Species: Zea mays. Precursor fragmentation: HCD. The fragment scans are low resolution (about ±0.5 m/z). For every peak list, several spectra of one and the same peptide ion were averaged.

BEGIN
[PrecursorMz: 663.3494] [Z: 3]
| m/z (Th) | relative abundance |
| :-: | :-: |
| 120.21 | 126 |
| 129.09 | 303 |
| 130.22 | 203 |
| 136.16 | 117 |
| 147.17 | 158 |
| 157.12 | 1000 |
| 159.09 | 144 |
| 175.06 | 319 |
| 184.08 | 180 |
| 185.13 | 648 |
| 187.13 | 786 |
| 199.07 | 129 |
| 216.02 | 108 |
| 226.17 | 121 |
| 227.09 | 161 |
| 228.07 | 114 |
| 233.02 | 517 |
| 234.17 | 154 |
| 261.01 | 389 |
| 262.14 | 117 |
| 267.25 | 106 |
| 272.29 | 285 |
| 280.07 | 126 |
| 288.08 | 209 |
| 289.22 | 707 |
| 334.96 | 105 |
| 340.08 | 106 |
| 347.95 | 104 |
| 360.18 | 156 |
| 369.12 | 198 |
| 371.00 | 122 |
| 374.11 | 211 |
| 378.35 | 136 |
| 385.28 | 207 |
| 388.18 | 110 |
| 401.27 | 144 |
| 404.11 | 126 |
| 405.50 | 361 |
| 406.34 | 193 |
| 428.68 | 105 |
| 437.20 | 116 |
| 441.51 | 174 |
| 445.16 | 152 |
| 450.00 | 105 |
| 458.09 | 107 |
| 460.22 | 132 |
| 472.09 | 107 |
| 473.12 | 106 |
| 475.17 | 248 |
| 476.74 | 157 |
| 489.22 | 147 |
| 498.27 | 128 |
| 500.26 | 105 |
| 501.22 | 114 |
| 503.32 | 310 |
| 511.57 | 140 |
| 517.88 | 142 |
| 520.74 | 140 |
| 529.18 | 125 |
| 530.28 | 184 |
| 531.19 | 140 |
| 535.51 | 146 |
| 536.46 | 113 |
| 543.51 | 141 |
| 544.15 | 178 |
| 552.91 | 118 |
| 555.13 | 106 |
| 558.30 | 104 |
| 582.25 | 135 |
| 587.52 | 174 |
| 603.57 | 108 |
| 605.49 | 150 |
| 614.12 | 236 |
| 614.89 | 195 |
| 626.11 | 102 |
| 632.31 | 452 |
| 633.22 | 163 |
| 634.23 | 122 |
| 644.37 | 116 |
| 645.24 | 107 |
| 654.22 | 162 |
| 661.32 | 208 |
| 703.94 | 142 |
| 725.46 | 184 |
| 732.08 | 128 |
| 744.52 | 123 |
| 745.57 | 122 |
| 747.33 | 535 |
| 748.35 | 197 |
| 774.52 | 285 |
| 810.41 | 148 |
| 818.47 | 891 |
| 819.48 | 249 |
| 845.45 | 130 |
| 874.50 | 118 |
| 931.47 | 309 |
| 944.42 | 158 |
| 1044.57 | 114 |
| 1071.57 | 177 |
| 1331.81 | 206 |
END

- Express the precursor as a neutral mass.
  The neutral mass is 1987.026 Da, from (m/z − 1.00728) × 3.

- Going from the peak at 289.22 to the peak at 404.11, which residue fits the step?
  Spacing 114.89 -> aspartate (D), residue mass 115.03.

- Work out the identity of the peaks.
  157.12 [a2 or y1-H2O] | 818.47 [y7] | 289.22 [y2] | 185.13 [b2] | 747.33 [y6] | 632.31 [y5] | 175.06 [y1] | 503.32 [y4] | 931.47 [y8] | 819.48 [y7 M+1] | 748.35 [y6 M+1] | 587.52 [y10^2] | 633.22 [y5 M+1] | 404.11 [y3] | 136.16 [imm. Y] | 1044.57 [y9]

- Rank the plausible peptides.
  AIVPYITGELLADEVDNR, 0.99

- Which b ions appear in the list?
  b2.

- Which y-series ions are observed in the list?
  y1, y2, y3, y4, y5, y6, y7, y8, y9 and y10.

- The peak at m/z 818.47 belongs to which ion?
  The signal at m/z 818.47 corresponds to y7, namely the last 7 residues (ADEVDNR), charge 1+.